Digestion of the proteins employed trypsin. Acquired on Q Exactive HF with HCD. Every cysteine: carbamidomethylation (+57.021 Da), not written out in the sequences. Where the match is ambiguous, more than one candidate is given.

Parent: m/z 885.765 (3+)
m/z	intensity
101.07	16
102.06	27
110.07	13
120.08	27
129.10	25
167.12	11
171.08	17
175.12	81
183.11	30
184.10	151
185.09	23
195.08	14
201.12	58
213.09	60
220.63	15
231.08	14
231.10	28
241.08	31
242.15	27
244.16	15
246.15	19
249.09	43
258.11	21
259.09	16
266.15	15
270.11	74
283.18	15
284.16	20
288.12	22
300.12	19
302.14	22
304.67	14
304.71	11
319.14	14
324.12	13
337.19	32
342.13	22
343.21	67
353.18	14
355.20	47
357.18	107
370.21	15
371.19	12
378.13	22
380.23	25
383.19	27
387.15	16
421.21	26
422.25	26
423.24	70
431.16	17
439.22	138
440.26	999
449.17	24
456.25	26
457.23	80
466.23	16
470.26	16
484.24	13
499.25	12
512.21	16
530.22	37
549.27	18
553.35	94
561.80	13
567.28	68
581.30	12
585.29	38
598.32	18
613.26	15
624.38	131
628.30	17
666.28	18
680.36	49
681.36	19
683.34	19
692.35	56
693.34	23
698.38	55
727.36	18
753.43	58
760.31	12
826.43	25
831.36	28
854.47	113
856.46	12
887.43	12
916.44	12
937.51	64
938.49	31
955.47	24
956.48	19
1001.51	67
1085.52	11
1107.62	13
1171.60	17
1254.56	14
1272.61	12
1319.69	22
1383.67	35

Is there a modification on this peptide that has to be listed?
Yes, the peptide has succinylation on K3 and oxidation on M15.

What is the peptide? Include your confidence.
#1 EVK[Succinyl]QLQEETSPDGIM[Oxidation]TEALPPAR - 99%

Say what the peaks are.
- y1 +R, 175.12
- y3 +PA, 343.21
- y4 +P, 440.26
- y4++, 220.63
- y5 +L, 553.35
- y6 +A, 624.38
- y7 +E, 753.43
- y8 +T, 854.47
- y9 +M[Oxidation], 1001.51
- y13++, 692.35
- b3 +EVK[Succinyl], 457.23
- b4 +Q, 585.29
- b5 +L, 698.38
- b6 +Q, 826.43
- b7 +E, 955.47
- b10 +ETS, 1272.61
- y4-H2O, 422.25
- y4-NH3, 423.24
- y9-CH4SO, 937.51
- y11-CH4SO, 1107.62
- y13-CH4SO, 1319.69
- y13-H2O++, 683.34
- b3-H2O, 439.22
- b4-H2O, 567.28
- b5-H2O, 680.36
- a1, 102.06
- a2, 201.12
- int. SP, 185.09
- int. PD, 213.09
- int. EE-H2O, 241.08
- int. QL, 242.15
- int. M[Oxidation]T, 249.09
- int. QE, 258.11
- int. EE, 259.09
- int. PPA, 266.15
- int. PDG, 270.11
- int. SPD, 300.12
- int. TEA, 302.14
- int. LQE-H2O, 353.18
- int. K[Succinyl]Q, 357.18
- int. QLQ, 370.21
- int. LQE, 371.19
- int. M[Oxidation]TE, 378.13
- int. PDGI, 383.19
- int. QEE, 387.15
- int. M[Oxidation]TEA, 449.17
- int. VK[Succinyl]Q, 456.25
- int. K[Succinyl]QL, 470.26
- int. QLQE, 499.25
- int. K[Succinyl]QLQ, 598.32
- Q immonium, 101.07